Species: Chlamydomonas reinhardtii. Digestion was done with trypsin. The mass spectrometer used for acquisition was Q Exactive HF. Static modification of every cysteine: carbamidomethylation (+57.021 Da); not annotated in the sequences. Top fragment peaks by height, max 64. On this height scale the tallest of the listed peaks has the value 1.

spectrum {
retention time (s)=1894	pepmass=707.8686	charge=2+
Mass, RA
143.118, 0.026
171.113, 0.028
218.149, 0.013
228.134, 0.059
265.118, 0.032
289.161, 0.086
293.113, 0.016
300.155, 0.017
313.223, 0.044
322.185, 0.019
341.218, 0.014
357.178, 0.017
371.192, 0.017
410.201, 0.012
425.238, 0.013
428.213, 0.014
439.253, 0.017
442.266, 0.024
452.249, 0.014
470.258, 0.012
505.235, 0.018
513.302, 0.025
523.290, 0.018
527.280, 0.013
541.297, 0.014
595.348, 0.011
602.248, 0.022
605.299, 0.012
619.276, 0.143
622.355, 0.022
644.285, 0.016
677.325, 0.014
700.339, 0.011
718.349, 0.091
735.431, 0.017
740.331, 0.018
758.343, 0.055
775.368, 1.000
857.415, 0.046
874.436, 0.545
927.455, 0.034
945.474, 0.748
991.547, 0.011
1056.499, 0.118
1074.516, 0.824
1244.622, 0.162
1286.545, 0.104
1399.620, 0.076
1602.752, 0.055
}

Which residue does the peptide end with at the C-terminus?
It is arginine (R).

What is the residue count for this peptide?
It contains 14 residues.

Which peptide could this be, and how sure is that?
1. GLGLEAVGVNTDNR, 0.99

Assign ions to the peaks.
mz,ion
143.118,a2+
171.113,b2+
228.134,b3+
289.161,y2+
300.155,int. GLE
313.223,a4+
341.218,b4+
357.178,int. EAVG
371.192,int. GLEA
442.266,a5+
452.249,b5-H2O+
470.258,b5+
505.235,y4+
513.302,a6+
523.290,b6-H2O+
541.297,b6+
602.248,y5-NH3+
619.276,y5+
622.355,b7-H2O+
700.339,y6-H2O+
718.349,y6+
758.343,y7-NH3+
775.368,y7+
857.415,y8-NH3+
874.436,y8+
927.455,y9-H2O+
945.474,y9+
1056.499,y10-H2O+
1074.516,y10+
1244.622,y12+

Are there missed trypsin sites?
It has none.

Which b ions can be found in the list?
b2, b3, b4, b5 and b6.